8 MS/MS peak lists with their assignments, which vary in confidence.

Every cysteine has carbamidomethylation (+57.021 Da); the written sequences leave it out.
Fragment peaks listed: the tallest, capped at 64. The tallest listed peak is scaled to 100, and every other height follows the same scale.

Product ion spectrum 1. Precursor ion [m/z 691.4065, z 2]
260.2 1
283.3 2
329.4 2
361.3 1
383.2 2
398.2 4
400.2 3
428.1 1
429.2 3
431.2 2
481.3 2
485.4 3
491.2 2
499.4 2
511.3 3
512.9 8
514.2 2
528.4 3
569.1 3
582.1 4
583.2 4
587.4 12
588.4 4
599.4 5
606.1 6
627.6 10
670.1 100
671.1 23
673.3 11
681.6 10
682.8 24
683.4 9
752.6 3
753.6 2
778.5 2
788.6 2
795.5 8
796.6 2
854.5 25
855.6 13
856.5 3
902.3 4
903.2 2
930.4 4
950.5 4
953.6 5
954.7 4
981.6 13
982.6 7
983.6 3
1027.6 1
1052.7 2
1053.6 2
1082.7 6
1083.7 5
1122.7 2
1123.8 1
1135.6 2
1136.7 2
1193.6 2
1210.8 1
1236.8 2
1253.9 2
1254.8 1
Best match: SLKVVTEPPNGLK
Confidence: good
Mods: none | Intensity explained: 9% | Bond coverage: 2 of 12 | Observed mass: 1380.798 Da
Peak assignments:
- y5, 528.4
- b8, 854.5
- b11, 1122.7
- y5-NH3, 511.3
- a4, 400.2
- b11 13C, 1123.8

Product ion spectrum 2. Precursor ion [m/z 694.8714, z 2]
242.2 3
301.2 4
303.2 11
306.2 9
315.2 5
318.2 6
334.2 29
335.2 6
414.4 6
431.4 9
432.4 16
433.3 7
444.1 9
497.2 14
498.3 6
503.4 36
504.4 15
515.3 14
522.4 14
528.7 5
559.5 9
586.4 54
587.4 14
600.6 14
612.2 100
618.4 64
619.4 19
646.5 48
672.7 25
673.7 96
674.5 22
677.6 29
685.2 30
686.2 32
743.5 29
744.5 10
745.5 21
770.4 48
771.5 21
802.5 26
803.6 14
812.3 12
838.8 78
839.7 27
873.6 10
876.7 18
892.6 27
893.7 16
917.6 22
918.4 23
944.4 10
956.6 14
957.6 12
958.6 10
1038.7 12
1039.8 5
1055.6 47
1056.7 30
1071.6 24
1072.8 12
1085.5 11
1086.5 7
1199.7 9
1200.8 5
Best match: [Acetyl]-MSGINTVVLAWR
Confidence: tentative
Next best: QSSQRGLTARER (speculative)
Observed mass: 1387.728 Da
Peak assignments for the first candidate:
- y3, 432.4
- y6, 743.5
- y9, 1071.6
- b3, 318.2
- b4, 431.4
- b6, 646.5
- b7, 745.5
- b3-NH3, 301.2
- precursor-H2O++, 686.2
- y6 13C, 744.5
- y9 13C, 1072.8

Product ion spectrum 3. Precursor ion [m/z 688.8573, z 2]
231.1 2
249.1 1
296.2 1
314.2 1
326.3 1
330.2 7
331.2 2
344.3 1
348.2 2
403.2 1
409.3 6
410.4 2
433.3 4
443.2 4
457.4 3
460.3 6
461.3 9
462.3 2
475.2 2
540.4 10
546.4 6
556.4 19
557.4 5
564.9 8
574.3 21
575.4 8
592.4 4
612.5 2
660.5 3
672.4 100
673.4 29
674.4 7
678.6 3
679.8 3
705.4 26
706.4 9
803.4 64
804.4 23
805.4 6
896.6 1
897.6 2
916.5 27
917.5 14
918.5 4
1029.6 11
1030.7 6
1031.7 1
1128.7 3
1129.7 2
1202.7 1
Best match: M[Oxidation]TTQGGLVANRGR
Confidence: good
Mods: oxidation on M1 | Intensity explained: 43% | Bond coverage: 3 of 12 | Protein: ER membrane protein complex subunit 4 (Emc4, Q9CZX9) | Protein's organism: Mus musculus | Observed mass: 1375.700 Da
Peak assignments:
- y6, 672.4
- b6, 592.4
- b7, 705.4
- b12, 1202.7
- b2-H2O, 231.1
- b4-H2O, 460.3
- b4-NH3, 461.3
- b6-H2O, 574.3
- b4-NH3 13C, 462.3
- y6 13C, 673.4
- b7 13C, 706.4

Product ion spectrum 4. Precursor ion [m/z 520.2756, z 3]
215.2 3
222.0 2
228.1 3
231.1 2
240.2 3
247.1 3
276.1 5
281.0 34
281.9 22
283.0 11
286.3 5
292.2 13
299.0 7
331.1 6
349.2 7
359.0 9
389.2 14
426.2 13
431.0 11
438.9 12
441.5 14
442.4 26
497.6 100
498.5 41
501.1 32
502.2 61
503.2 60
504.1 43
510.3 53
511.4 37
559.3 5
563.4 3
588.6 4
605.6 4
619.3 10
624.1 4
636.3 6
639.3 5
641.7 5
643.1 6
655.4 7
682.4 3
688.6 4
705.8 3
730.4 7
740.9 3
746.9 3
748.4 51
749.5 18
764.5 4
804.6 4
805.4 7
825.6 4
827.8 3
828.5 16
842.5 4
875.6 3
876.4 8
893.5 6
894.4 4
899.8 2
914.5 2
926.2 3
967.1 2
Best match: RREIEAIQCEVR
Confidence: good
Mods: only the fixed ones | Intensity explained: 7% | Bond coverage: 5 of 11 | Observed mass: 1557.805 Da
Peak assignments:
- y4, 563.4
- y6, 804.6
- y7, 875.6
- y9++, 559.3
- y10++, 624.1
- b3, 442.4
- b7-NH3++ or b7-H2O++, 426.2

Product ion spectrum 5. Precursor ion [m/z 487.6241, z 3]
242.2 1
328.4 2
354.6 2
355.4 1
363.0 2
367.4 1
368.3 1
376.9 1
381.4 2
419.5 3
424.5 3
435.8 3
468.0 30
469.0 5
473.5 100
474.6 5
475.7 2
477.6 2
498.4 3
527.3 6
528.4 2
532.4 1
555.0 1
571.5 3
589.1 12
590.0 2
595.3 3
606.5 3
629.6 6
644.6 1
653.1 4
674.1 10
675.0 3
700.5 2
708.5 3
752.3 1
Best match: AGLGLDPQALKHLK
Confidence: good
Mods: none | Intensity explained: 17% | Bond coverage: 2 of 13 | Protein: Sodium/hydrogen exchanger 9B1 (Slc9b1, Q8C0X2) | Protein's organism: Mus musculus | Observed mass: 1459.850 Da
Peak assignments:
- y7++, 419.5
- y8++, 468.0
- b6, 527.3
- b6 13C, 528.4

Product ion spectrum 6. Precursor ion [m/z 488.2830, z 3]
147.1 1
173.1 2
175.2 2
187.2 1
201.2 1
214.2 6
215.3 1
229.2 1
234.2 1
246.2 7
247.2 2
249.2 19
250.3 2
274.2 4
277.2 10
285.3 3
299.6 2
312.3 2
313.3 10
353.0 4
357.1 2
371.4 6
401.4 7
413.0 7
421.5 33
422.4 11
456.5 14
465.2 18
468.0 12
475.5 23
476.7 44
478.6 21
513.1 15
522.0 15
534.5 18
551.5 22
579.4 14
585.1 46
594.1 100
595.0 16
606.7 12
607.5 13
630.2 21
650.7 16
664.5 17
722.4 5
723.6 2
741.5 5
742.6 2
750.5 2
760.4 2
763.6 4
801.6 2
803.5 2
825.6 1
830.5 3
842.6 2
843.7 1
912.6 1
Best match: YLKAMGHKFLVR
Confidence: firm
Mods: none | Intensity explained: 37% | Bond coverage: 8 of 11 | Protein: Calcineurin-binding protein cabin-1 (CABIN1, Q9Y6J0) | Protein's organism: Homo sapiens | Observed mass: 1461.827 Da
Peak assignments:
- y1, 175.2
- y2, 274.2
- y4, 534.5
- y10++, 594.1
- y11++, 650.7
- b2, 277.2
- b5, 607.5
- b6, 664.5
- b7, 801.6
- b7++, 401.4
- b8++, 465.2
- b8-H2O++, 456.5
- a5, 579.4

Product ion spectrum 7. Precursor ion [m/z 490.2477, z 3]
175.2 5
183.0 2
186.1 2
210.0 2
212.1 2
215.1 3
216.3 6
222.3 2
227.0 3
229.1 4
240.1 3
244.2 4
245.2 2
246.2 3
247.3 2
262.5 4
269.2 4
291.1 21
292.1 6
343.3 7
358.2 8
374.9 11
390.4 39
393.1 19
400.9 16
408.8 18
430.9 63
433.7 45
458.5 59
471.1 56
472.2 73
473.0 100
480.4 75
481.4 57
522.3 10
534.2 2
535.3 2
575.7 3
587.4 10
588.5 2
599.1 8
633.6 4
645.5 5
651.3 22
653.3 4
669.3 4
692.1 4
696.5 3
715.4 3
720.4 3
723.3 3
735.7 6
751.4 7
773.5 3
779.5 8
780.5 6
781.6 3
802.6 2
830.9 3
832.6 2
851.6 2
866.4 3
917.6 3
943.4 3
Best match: none found
Observed mass: 1467.721 Da

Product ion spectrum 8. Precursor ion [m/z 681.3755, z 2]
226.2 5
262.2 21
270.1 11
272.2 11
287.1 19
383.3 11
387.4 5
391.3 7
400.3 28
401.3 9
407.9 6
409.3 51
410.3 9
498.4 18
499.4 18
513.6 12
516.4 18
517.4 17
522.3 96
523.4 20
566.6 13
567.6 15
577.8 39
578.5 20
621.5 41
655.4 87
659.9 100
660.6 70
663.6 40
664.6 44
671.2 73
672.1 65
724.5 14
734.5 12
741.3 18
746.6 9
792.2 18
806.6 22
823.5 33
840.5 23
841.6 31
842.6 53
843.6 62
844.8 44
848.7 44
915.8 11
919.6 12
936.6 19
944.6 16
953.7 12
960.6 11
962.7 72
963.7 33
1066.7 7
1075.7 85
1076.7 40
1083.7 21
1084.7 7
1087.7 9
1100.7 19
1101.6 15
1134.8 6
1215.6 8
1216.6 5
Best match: no peptide assigned
Observed mass: 1360.736 Da

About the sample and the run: The study covers Homo sapiens and Mus musculus. Digestion enzyme: trypsin. The fragment scans are low resolution (about ±0.5 m/z).